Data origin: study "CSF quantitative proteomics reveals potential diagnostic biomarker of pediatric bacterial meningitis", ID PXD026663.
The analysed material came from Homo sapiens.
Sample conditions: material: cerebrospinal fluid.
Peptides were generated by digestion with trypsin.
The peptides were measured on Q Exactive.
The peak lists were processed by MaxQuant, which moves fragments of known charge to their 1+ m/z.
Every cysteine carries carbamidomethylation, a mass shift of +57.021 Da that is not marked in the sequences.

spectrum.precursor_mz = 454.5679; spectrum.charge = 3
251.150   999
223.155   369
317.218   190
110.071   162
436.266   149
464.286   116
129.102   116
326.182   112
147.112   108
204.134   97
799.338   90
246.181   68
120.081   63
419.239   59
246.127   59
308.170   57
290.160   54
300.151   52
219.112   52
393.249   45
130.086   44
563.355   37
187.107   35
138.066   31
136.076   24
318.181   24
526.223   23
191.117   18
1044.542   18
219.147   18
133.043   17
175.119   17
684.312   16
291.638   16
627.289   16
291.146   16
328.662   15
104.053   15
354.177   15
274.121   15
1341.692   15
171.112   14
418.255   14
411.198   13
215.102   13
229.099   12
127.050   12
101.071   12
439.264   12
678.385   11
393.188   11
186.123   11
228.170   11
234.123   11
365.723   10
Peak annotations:
y(4) 464.286
y(1)-H2O 129.102
y(1) 147.112
b(8) 799.338
y(2) 246.181
imm F 120.081
a(2) 246.127
y(3) 393.249
y(1)-NH3 130.086
y(5) 563.355
a(1) 133.043
b(7) 684.312
b(6) 627.289
b(2) 274.121
y(6) 678.385
y(2)-H2O 228.170
Assignment: CLKD[Dehydrated]GAGDVAFVK 85%
PTMs: dehydration on D4
Error: +0.7 ppm
Intensity explained: 23%
Bond coverage: 8 of 12
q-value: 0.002
Protein: Serotransferrin (TF, P02787)
Taxon: Homo sapiens
Precursor neutral mass: 1360.682 Da